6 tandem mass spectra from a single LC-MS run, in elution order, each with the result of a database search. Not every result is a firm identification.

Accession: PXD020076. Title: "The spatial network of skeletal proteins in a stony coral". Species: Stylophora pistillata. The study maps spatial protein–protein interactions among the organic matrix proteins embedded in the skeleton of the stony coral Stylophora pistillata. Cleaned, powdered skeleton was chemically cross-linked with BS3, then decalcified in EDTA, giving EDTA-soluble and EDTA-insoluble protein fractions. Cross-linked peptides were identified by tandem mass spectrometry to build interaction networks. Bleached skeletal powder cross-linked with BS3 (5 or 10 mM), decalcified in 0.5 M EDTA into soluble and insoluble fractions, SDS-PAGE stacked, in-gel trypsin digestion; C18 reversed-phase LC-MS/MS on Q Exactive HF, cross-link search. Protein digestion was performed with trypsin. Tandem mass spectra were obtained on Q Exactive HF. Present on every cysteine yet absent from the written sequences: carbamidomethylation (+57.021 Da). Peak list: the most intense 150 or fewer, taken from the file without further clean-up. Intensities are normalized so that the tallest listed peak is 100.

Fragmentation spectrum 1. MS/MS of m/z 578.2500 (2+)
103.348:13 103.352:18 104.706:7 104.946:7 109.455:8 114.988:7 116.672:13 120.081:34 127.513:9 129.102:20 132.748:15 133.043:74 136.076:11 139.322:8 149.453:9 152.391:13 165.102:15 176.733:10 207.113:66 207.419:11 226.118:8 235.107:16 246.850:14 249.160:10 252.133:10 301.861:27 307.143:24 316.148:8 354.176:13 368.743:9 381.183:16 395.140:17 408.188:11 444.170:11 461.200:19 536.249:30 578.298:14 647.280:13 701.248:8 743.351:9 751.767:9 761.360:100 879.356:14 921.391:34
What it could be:
1) SFCPQGATCK (probable, 85%)
Modified residues: only the fixed ones; Elemental formula: C47H74N14O16S2; Theoretical neutral mass: 1154.4849 Da; Bonds covered: 5 of 9; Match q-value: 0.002; Protein's organism: Stylophora pistillata
Peak identities:
mz,ion
307.143,y2
408.188,y3
536.249,y5
761.360,y7
381.183,y7++
921.391,y8
461.200,y8++
235.107,b2
395.140,b3
129.102,y1-H2O
647.280,y6-NH3
743.351,y7-H2O
207.113,a2
226.118,internal-PQ
354.176,internal-PQGA
120.081,imm F
133.043,imm C(cam)

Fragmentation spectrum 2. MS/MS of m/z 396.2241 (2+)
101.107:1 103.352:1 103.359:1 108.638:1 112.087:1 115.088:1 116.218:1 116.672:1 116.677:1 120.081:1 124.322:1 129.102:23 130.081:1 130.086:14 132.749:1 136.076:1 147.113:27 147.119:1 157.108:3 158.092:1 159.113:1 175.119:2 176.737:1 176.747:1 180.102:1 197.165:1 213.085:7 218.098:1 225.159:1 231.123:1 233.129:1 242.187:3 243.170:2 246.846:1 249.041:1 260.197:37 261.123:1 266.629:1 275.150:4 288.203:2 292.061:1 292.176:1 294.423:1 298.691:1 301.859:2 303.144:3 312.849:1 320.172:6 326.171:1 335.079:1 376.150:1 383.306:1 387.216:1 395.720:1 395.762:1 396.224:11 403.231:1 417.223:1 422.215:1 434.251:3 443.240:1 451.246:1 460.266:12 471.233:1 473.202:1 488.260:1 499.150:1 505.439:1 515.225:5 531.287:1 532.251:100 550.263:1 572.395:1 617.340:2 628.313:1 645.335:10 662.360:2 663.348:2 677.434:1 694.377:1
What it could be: none found

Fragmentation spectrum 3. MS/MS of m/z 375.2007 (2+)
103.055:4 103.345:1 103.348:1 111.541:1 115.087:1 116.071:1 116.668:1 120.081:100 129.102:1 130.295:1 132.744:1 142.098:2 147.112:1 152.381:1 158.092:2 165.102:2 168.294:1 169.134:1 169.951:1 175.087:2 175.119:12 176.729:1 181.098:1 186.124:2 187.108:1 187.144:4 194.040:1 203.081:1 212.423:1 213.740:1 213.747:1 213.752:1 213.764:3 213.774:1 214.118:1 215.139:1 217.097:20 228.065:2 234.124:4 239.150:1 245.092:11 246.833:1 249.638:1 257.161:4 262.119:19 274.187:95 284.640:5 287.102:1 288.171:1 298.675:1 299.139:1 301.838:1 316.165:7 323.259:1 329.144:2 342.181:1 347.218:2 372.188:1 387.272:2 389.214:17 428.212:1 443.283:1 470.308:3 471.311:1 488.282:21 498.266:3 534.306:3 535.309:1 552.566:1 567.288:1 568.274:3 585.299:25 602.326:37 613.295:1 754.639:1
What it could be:
1) FGGVDVR (probable, 85%)
Modified residues: none; Elemental formula: C33H52N10O10; Theoretical neutral mass: 748.3868 Da; Bonds covered: 5 of 6; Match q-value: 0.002; Protein's organism: Stylophora pistillata
Peak identities:
mz,ion
175.119,y1
274.187,y2
389.214,y3
488.282,y4
602.326,y6
262.119,b3
158.092,y1-NH3
257.161,y2-NH3
372.188,y3-NH3
585.299,y6-NH3
234.124,a3
214.118,internal-GGV
329.144,internal-GGVD
120.081,imm F

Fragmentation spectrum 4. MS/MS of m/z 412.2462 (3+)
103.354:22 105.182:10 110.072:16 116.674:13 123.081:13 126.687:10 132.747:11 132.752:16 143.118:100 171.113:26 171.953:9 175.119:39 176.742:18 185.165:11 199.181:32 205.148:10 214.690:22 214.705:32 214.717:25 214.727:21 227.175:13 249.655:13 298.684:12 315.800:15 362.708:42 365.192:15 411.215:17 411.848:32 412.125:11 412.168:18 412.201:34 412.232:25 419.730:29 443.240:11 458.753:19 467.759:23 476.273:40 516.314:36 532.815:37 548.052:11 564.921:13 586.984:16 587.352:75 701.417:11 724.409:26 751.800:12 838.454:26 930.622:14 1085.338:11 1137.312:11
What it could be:
1) GLILNHAILDR (confident, 98%)
Modified residues: none; Elemental formula: C55H95N17O15; Theoretical neutral mass: 1233.7194 Da; Bonds covered: 7 of 10; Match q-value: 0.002; Protein's organism: Stylophora pistillata
Peak identities:
mz,ion
175.119,y1
516.314,y4
587.352,y5
724.409,y6
362.708,y6++
838.454,y7
419.730,y7++
476.273,y8++
532.815,y9++
171.113,b2
249.655,y4-H2O++
467.759,y8-NH3++
143.118,a2
199.181,internal-LI-CO
227.175,internal-LI
365.192,internal-LNH
110.072,imm H

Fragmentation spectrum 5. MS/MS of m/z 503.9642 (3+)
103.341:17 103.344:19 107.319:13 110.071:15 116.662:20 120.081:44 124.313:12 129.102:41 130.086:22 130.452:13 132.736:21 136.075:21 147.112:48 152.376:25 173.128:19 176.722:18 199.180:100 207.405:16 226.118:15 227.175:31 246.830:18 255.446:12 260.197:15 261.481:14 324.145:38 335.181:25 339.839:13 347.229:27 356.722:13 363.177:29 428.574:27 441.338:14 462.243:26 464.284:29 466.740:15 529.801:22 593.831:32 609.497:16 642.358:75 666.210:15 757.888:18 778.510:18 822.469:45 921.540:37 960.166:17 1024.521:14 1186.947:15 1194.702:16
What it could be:
1) ILPAGHVSQLFSIK (confident, 98%)
Modified residues: none; Elemental formula: C71H116N18O18; Theoretical neutral mass: 1508.8715 Da; Bonds covered: 8 of 13; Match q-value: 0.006; Protein's organism: Stylophora pistillata
Peak identities:
mz,ion
147.112,y1
260.197,y2
347.229,y3
822.469,y7
921.540,y8
529.801,y9++
593.831,y11++
642.358,y12++
428.574,y12+++
227.175,b2
129.102,y1-H2O
130.086,y1-NH3
199.180,a2
226.118,internal-PAG
363.177,internal-PAGH
462.243,internal-PAGHV
110.071,imm H
120.081,imm F

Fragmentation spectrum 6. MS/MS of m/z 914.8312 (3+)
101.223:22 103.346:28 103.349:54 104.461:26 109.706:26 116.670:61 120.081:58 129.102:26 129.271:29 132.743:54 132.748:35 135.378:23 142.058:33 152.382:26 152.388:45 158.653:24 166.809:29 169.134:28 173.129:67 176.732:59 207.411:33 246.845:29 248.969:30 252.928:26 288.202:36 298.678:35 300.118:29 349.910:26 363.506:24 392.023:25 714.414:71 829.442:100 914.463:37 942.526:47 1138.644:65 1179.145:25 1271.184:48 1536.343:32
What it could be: not identified